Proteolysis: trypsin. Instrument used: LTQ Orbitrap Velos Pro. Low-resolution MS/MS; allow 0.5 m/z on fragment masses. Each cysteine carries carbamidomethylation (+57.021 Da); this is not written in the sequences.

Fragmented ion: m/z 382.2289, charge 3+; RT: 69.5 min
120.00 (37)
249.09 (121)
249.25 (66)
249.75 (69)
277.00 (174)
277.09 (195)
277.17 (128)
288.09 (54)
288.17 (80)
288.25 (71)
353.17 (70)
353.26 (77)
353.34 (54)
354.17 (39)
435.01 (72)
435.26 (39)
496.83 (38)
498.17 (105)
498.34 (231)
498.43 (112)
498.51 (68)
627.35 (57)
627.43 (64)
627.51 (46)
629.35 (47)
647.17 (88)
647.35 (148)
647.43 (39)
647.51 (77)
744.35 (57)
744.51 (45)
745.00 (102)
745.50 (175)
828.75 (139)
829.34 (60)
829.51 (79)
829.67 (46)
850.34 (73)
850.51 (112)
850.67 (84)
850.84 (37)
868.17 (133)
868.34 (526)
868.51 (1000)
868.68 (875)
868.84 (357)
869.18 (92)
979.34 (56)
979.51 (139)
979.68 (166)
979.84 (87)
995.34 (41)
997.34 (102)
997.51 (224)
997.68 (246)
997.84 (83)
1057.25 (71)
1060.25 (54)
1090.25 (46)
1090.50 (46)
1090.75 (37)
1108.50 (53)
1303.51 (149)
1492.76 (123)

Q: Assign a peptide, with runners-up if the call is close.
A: FEIKEPLLR
Assignment confidence: high
Other candidates: none in contention

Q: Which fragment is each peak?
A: 249.09 -> a2, 249.75 -> y4++, 277.09 -> b2, 288.17 -> y2, 435.01 -> y7++, 498.34 -> y4, 627.43 -> y5, 629.35 -> b5-H2O, 647.35 -> b5, 744.35 -> b6, 850.51 -> y7-H2O, 868.51 -> y7, 979.51 -> y8-H2O, 997.68 -> y8

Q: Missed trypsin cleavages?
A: It contains 1, located after K4.